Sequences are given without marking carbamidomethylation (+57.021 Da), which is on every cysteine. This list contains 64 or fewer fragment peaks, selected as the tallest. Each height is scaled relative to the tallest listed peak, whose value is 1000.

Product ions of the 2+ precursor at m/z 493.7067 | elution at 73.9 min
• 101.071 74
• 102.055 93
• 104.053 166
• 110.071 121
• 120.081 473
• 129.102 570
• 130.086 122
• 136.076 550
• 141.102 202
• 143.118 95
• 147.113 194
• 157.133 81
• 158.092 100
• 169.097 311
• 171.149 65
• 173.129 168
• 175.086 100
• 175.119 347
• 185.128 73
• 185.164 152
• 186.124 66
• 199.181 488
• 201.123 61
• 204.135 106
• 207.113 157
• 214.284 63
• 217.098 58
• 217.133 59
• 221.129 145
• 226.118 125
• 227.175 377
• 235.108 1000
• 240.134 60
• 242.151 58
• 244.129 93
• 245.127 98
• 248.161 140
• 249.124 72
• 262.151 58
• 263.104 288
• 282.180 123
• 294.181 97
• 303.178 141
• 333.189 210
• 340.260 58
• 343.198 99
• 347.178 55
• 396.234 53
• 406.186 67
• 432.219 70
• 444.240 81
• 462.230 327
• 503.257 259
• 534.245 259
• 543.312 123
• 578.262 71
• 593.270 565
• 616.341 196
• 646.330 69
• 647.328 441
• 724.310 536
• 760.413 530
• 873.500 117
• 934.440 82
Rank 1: DFMMEASR
ID confidence: very strong
Mods: none | Chemical formula: C40H63N11O14S2 | Mass error: -0.9 ppm | Protein: Glutathione synthetase (DPMN_140667, A0A9D4G854) | Position in protein: 124-131 | Measured neutral mass: 985.399 Da | Stretches of unproven order: D1-F2
Peak assignments: Imm-E = 102.055 | Imm-M = 104.053 | Imm-F = 120.081 | y1-NH3 = 158.092 | y1 = 175.119 | a2 = 235.108 | y2-NH3 = 245.127 | y2 = 262.151 | b2 = 263.104 | y3 = 333.189 | y4 = 462.230 | y5 = 593.270 | y6 = 724.310

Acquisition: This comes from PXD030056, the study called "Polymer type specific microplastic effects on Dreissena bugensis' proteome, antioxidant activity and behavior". The origin of the sample is Dreissena rostriformis bugensis. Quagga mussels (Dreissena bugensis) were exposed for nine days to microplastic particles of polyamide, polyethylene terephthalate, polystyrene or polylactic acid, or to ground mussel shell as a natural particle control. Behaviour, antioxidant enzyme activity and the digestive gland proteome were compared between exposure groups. The sample: material: digestive gland. The proteins had been digested by trypsin. For these measurements the instrument was Q Exactive HF-X.